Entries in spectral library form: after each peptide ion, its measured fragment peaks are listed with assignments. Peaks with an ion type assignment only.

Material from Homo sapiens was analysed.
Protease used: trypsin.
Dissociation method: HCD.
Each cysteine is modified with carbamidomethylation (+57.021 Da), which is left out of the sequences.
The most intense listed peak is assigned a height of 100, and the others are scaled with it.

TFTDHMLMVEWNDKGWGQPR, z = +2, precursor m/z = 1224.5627
110.071 26 immonium H
120.081 10 immonium F
159.092 4 immonium W
175.119 6 y1
217.136 4 int ML-CO
221.128 16 a2
225.098 6 int DH-CO
244.107 5 int GW
245.131 5 int ML
249.122 11 b2
253.092 14 int DH
255.144 7 y2-NH3
269.106 16 int HM
272.171 26 y2
336.130 9 int TDH-H2O
354.139 11 int TDH
382.188 4 int HML
384.133 9 int DHM
400.229 4 y3
457.250 25 y4
485.180 8 int TDHM
497.217 6 int DHML
501.208 4 int FTDH
513.230 6 int HMLM
574.260 26 a5
584.244 14 b5-H2O
602.256 37 b5
643.330 12 y5
700.351 39 y6
705.300 10 a6
715.283 24 b6-H2O
733.295 60 b6
811.416 5 y7-NH3
818.384 8 a7
828.453 100 y7
846.379 48 b7
943.471 12 y8
949.424 5 a8
959.402 8 b8-H2O
977.422 33 b8
992.470 26 y16²⁺
1040.486 7 y9-NH3
1057.516 25 y9
1076.488 22 b9
1100.510 5 y18²⁺
1205.528 14 b10
1243.596 47 y10
1354.619 10 y11-H2O
1355.630 11 y11-H2O iso1
1372.639 52 y11
1391.610 4 b11
1471.706 35 y12
1602.749 37 y13
1620.666 7 b13
1698.813 4 y14-NH3
1715.833 28 y14
1716.828 35 y14 iso1
1846.885 13 y15
Reliability: secure

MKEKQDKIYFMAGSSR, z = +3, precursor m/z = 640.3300
136.076 46 immonium Y
158.093 12 y1-NH3
175.119 38 y1
260.142 30 b2
389.183 22 b3
406.205 44 y4
477.243 80 y5
492.270 6 b8-H2O²⁺
500.281 6 int KQDK
517.285 6 b4
608.283 91 y6
627.332 6 b5-H2O
645.339 6 b5
755.351 100 y7
760.369 16 b6
821.402 6 y14-H2O²⁺
830.412 12 y14²⁺
888.461 15 b7
918.417 91 y8
1031.497 25 y9
1274.617 6 y11
Reliability: probable

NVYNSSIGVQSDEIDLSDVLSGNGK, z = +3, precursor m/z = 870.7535
101.072 23 immonium Q
102.056 38 immonium E
129.102 53 y1-H2O
130.087 23 y1-NH3
136.076 61 immonium Y
147.113 42 y1
173.129 18 int SI-CO
186.124 83 a2
201.124 41 int SI
202.082 7 int NS
203.066 12 int SD
204.135 23 y2
214.119 53 b2
215.139 17 int EI-CO
216.098 13 int QS
217.082 29 int DE-CO
228.134 7 int VQ
229.118 28 int ID
243.134 14 int EI
245.077 22 int DE
250.119 17 int YN-CO
278.114 17 int YN
285.156 14 int GVQ
331.125 7 int QSD
332.108 25 int SDE
375.199 43 y4
377.182 22 b3
445.203 14 y5-NH3
460.168 13 int QSDE
462.231 91 y5
491.226 7 b4
575.315 60 y6
578.258 19 b5
647.278 16 b6-H2O
665.286 7 b6
674.385 27 y7
760.363 25 b7-H2O
778.373 7 b7
789.413 40 y8
835.396 14 b8
859.412 7 y9-NH3
876.443 99 y9
917.444 16 b9-NH3
934.466 29 b9
989.525 47 y10
1062.529 7 b10
1104.554 100 y11
1217.639 32 y12
1461.703 13 y14
Reliability: secure